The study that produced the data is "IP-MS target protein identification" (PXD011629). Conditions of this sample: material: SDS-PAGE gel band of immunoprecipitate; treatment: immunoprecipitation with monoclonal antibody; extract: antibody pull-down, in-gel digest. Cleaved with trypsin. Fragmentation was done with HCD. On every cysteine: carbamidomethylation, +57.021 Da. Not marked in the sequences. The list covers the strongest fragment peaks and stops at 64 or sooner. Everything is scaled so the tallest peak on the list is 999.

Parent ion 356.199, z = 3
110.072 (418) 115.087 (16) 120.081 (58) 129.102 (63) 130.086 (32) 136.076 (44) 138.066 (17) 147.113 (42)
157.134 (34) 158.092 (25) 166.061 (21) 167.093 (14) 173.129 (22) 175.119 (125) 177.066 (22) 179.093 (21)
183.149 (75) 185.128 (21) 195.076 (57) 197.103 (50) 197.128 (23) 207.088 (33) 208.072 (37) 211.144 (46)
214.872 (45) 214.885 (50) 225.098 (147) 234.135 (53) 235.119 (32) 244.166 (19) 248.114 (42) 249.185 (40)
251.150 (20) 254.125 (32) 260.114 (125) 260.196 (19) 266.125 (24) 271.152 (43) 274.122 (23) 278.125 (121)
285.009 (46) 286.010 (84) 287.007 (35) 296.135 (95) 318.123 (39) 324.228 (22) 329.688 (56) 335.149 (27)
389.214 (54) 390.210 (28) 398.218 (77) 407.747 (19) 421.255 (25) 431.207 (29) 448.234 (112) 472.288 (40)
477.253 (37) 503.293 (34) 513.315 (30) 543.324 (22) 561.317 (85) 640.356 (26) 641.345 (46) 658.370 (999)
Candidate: IASHPILCR
Estimated probability: 99%
Other contenders: none found
Mods: only the fixed ones | Elemental formula: C46H79N15O12S | Calculated mass: 1065.5753 Da | Explained intensity: 66% | Backbone bonds with an ion: 8 of 8 | Protein's organism: Homo sapiens | Residues the ladder does not order: none
Identified fragments:
110.072 immonium H
157.134 a2+
158.092 y1-NH3+
175.119 y1+
183.149 internal-PI-CO
185.128 b2+
197.103 internal-SH-CO
207.088 internal-SH-H2O
211.144 internal-PI
225.098 internal-SH
235.119 internal-HP
244.166 a3+
274.122 internal-LC
278.125 internal-ASH-H2O
296.135 internal-ASH
318.123 y2-NH3+
324.228 internal-PIL
329.688 y5++
335.149 y2+
398.218 y6++
431.207 y3-NH3+
448.234 y3+
477.253 y8++
561.317 y4+
641.345 y5-NH3+
658.370 y5+